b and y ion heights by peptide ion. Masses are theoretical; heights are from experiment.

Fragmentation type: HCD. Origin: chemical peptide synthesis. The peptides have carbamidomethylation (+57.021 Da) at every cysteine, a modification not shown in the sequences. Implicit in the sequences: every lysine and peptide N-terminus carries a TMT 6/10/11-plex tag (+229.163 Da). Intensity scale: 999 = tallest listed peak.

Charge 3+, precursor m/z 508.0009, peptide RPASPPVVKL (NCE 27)
[881.6022,280] [y6]
[784.5494,320] [y5]
[687.4966,190] [y4]
[641.3932,170] [b4]
[588.4282,549] [y3]
[517.3214,589] [b8++]
[489.3598,480] [y2]
[467.7872,809] [b7++]
[441.3047,999] [y6++]
[418.2530,310] [b6++]
[392.7783,150] [y5++]
[386.2713,60] [b1]
[369.7266,200] [b5++]
[321.2003,849] [b4++]
[277.6842,80] [b3++]
[193.6393,40] [b1++]
[132.1019,30] [y1]

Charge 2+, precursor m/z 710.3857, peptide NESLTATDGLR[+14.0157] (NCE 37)
[1231.6367,50] [b10]
[1118.5527,170] [b9]
[1076.5582,50] [y10]
[1061.5312,290] [b8]
[947.5156,130] [y9]
[946.5043,40] [b7]
[860.4836,50] [y8]
[845.4566,110] [b6]
[774.4195,140] [b5]
[747.3995,80] [y7]
[673.3718,190] [b4]
[646.3519,140] [y6]
[575.3148,20] [y5]
[560.2878,180] [b3]
[474.2671,60] [y4]
[473.2557,200] [b2]
[359.2401,999] [y3]
[344.2131,160] [b1]
[302.2187,70] [y2]
[189.1346,529] [y1]

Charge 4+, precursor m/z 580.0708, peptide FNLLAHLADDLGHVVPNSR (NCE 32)
[1279.6389,32] [y12]
[925.5457,32] [b6]
[873.4805,16] [b14++]
[865.4639,64] [y8]
[823.9462,113] [b13++]
[808.4424,64] [y7]
[800.9131,97] [y15++]
[788.4868,564] [b5]
[765.3946,129] [y14++]
[755.4168,999] [b12++]
[726.9061,113] [b11++]
[717.4497,242] [b4]
[696.8651,338] [y13++]
[671.3835,660] [y6]
[670.3640,612] [b10++]
[640.3231,322] [y12++]
[615.6788,81] [b15+++]
[612.8505,113] [b9++]
[604.8046,48] [y11++]
[604.3656,322] [b3]
[582.6561,177] [b14+++]
[572.3151,806] [y5]
[555.3371,81] [b8++]
[549.6332,644] [b13+++]
[547.2911,64] [y10++]
[534.2778,48] [y15+++]
[519.8185,193] [b7++]
[510.5988,226] [y14+++]
[491.2816,129] [b2]
[489.7776,193] [y9++]
[473.2467,935] [y4]
[463.2765,419] [b6++]
[433.2356,81] [y8++]
[404.7249,210] [y7++]
[376.1939,16] [y3]
[237.1270,48] [y4++]
[175.1190,32] [y1]

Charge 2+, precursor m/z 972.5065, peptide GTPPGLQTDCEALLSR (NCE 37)
[1769.8942,40] [b15]
[1657.8214,30] [y15]
[1569.7781,20] [b13]
[1556.7737,430] [y14]
[1459.7209,350] [y13]
[1456.6940,50] [b12]
[1385.6569,40] [b11]
[1362.6682,190] [y12]
[1305.6467,70] [y11]
[1256.6143,20] [b10]
[1192.5626,180] [y10]
[1096.5836,130] [b9]
[1064.5040,240] [y9]
[981.5566,40] [b8]
[880.5090,160] [b7]
[848.4294,889] [y7]
[778.8905,569] [y14++]
[752.4504,220] [b6]
[730.3641,190] [y13++]
[688.3988,80] [y6]
[639.3663,170] [b5]
[559.3562,380] [y5]
[488.3191,100] [y4]
[485.2921,50] [b3]
[388.2393,999] [b2]
[375.2350,100] [y3]
[287.1917,480] [b1]
[262.1510,100] [y2]
[175.1190,290] [y1]

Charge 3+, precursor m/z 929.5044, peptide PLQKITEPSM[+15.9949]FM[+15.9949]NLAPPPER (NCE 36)
[1518.7080,22] [y13]
[1268.7979,233] [b7]
[1242.1758,22] [b18++]
[1187.5878,44] [y10]
[1139.7552,67] [b6]
[1096.5966,44] [b15++]
[1061.0780,22] [b14++]
[1038.7075,89] [b5]
[1004.5360,55] [b13++]
[947.5146,44] [b12++]
[925.6235,78] [b4]
[893.4839,222] [y8]
[873.9969,67] [b11++]
[800.4626,100] [b10++]
[779.4410,78] [y7]
[726.9449,178] [b9++]
[683.4290,111] [b8++]
[666.3569,333] [y6]
[634.9026,866] [b7++]
[595.3198,999] [y5]
[570.3813,278] [b6++]
[568.3656,100] [b3]
[519.8574,222] [b5++]
[498.2671,155] [y4]
[463.3154,222] [b4++]
[440.3070,89] [b2]
[401.2143,67] [y3]
[298.1635,44] [y5++]
[175.1190,222] [y1]

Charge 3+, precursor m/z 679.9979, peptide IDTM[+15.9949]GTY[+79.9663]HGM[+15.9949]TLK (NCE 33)
[1107.4631,230] [b7]
[864.4334,170] [b6]
[794.4644,689] [y5]
[790.8562,210] [y11++]
[737.4429,170] [y4]
[724.7931,220] [b10++]
[706.3643,130] [b4]
[666.8146,170] [y9++]
[651.2754,629] [b9++]
[622.7646,509] [b8++]
[590.4075,529] [y3]
[587.7801,100] [y7++]
[489.3598,569] [y2]
[466.2653,619] [y6++]
[458.2812,549] [b2]
[376.2757,999] [y1]
[343.2543,160] [b1]

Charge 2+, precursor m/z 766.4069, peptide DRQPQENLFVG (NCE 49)
[1097.5537,161] [b7]
[983.5108,145] [b6]
[854.4682,81] [b5]
[726.4096,81] [b4]
[629.3568,97] [b3]
[605.8225,32] [b8++]
[594.3120,48] [y10++]
[549.2805,693] [b7++]
[501.2982,999] [b2]
[492.2590,870] [b6++]
[427.7377,628] [b5++]
[345.1971,806] [b1]
[175.1077,193] [y2]

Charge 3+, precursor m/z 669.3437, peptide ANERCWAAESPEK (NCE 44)
[1317.6207,40] [b9]
[1306.6299,20] [y9]
[1188.5781,30] [b8]
[1146.5992,30] [y8]
[1117.5410,30] [b7]
[1046.5039,20] [b6]
[960.5200,60] [y7]
[889.4828,90] [y6]
[860.4246,30] [b5]
[818.4457,100] [y5]
[815.8777,20] [b12++]
[751.3564,10] [b11++]
[731.8691,30] [y10++]
[702.8300,70] [b10++]
[700.3940,70] [b4]
[689.4031,300] [y4]
[659.3140,170] [b9++]
[602.3711,639] [y3]
[594.7927,160] [b8++]
[559.2742,160] [b7++]
[544.2928,280] [b3]
[523.7556,80] [b6++]
[505.3183,360] [y2]
[445.2451,150] [y6++]
[430.7159,130] [b5++]
[415.2502,270] [b2]
[376.2757,999] [y1]
[350.7006,390] [b4++]
[345.2052,30] [y4++]
[301.6892,270] [y3++]
[301.2073,320] [b1]

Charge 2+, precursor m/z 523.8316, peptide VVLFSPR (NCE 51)
[718.4246,40] [y6]
[688.4595,50] [b4]
[619.3562,40] [y5]
[541.3911,480] [b3]
[506.2722,40] [y4]
[428.3070,999] [b2]
[359.2037,60] [y3]
[329.2386,809] [b1]
[272.1717,230] [y2]
[175.1190,529] [y1]

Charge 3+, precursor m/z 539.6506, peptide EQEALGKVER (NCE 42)
[1258.7317,10] [y9]
[1130.6731,40] [y8]
[1001.6305,40] [y7]
[930.5934,30] [y6]
[857.4566,40] [b6]
[817.5093,70] [y5]
[760.4879,10] [y4]
[721.9164,310] [b9++]
[687.3511,330] [b4]
[657.3951,120] [b8++]
[629.8694,210] [y9++]
[616.3140,480] [b3]
[607.8609,360] [b7++]
[565.8402,70] [y8++]
[501.3189,280] [y7++]
[487.2714,310] [b2]
[465.8003,60] [y6++]
[409.2583,80] [y5++]
[403.2299,50] [y3]
[380.7476,20] [y4++]
[359.2128,290] [b1]
[304.1616,60] [y2]
[175.1190,999] [y1]